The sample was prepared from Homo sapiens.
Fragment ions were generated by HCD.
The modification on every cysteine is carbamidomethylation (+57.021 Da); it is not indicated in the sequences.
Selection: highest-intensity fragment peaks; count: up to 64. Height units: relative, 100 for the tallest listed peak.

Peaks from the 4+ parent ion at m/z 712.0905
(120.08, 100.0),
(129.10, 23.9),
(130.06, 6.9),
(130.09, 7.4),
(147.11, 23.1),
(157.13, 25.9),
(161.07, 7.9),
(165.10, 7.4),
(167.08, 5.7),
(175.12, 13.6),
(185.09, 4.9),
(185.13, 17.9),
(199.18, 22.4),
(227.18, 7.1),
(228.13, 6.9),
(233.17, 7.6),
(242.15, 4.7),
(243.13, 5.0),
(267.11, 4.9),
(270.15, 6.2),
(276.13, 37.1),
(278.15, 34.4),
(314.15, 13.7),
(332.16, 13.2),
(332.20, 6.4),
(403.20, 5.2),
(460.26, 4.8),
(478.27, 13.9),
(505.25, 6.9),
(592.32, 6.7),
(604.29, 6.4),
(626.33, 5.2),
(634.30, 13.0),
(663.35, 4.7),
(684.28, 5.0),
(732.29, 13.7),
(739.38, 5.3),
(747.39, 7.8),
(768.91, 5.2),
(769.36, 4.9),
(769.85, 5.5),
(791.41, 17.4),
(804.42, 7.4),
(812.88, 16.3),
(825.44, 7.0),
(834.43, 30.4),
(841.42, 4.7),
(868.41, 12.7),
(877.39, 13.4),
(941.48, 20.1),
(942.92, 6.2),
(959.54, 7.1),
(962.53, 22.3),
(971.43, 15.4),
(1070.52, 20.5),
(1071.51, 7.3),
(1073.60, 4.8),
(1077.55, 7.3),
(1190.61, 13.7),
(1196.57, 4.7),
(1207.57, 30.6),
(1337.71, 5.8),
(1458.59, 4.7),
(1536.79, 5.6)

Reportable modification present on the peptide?
Nope.

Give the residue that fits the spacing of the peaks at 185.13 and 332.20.
The two peaks differ by 147.07; this matches phenylalanine (F), residue mass 147.07.

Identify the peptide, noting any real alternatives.
ALFQPSFLGMESCGIHETTFNSIMK (99%)

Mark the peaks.
120.08 imm F, 129.10 y1-H2O, 130.09 y1-NH3, 147.11 y1, 157.13 a2, 167.08 internal PS-H2O, 185.09 internal PS, 185.13 b2, 267.11 internal HE, 276.13 internal FQ, 278.15 y2, 314.15 internal PSF-H2O, 332.16 internal PSF, 332.20 b3, 403.20 y10(3+), 460.26 b4, 478.27 y4, 592.32 y5, 604.29 y10(2+), 626.33 b6-H2O, 739.38 y6, 769.36 y13(2+), 791.41 b7, 812.88 y14(2+), 868.41 y15-H2O(2+), 877.39 y15(2+), 941.48 y8, 942.92 y16(2+), 971.43 y17(2+), 1070.52 y9, 1207.57 y10

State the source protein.
Actin, cytoplasmic 2 (ACTG1, P63261), residues 260 to 284 (other genes whose proteins hold it: 1).

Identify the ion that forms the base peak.
The signal at m/z 120.08 is annotated imm F: the immonium ion of phenylalanine.

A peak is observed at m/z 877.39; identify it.
It is y15(2+) at m/z 877.39: the last 15 residues (ESCGIHETTFNSIMK), charge 2+.

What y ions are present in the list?
y1, y2, y4, y5, y6, y8, y9, y10, y13, y14, y15, y16 and y17.